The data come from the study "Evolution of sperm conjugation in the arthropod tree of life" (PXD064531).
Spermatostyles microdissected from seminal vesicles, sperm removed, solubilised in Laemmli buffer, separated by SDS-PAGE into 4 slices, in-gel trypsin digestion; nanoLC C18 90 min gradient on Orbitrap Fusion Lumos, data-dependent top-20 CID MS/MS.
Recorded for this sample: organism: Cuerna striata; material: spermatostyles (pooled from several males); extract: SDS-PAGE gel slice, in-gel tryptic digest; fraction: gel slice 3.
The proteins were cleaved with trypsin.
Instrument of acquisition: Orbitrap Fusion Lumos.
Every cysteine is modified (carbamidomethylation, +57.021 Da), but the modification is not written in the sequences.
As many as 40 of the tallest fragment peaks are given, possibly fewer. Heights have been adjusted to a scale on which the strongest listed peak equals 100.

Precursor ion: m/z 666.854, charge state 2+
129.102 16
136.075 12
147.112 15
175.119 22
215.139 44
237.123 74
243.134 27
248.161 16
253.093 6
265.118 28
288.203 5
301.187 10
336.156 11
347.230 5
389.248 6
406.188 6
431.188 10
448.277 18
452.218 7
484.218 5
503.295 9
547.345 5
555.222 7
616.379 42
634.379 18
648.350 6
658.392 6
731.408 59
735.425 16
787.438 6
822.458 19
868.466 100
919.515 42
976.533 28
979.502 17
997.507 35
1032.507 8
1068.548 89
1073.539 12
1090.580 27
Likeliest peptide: LENGPSTSVTVTK
How sure: 99%
Chemical formula: C56H97N15O22
Theoretical neutral mass: 1331.6933 Da
Bond coverage: 11 of 12
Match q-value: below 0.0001
Interpreted peaks:
129.102 16 y1-H2O
136.075 12 ?
147.112 15 y1
175.119 22 ?
215.139 44 a2
237.123 74 ?
243.134 27 b2
248.161 16 y2
253.093 6 ?
265.118 28 ?
288.203 5 ?
301.187 10 ?
336.156 11 ?
347.230 5 y3
389.248 6 ?
406.188 6 ?
431.188 10 ?
448.277 18 y4
452.218 7 ?
484.218 5 ?
503.295 9 ?
547.345 5 y5
555.222 7 ?
616.379 42 ?
634.379 18 y6
648.350 6 ?
658.392 6 ?
731.408 59 ?
735.425 16 y7
787.438 6 ?
822.458 19 y8
868.466 100 ?
919.515 42 y9
976.533 28 y10
979.502 17 ?
997.507 35 ?
1032.507 8 ?
1068.548 89 ?
1073.539 12 y11-NH3
1090.580 27 y11
Apparently also in the isolation window: TYAEHDLNTIR/2 at m/z 666.83, with 175.12: y1, 265.12: b2, 288.20: y2, 336.16: b3, 389.25: y3, 503.30: y4, 616.38: y5, 731.41: y6, 868.47: y7, 997.51: y8, 1068.55: y9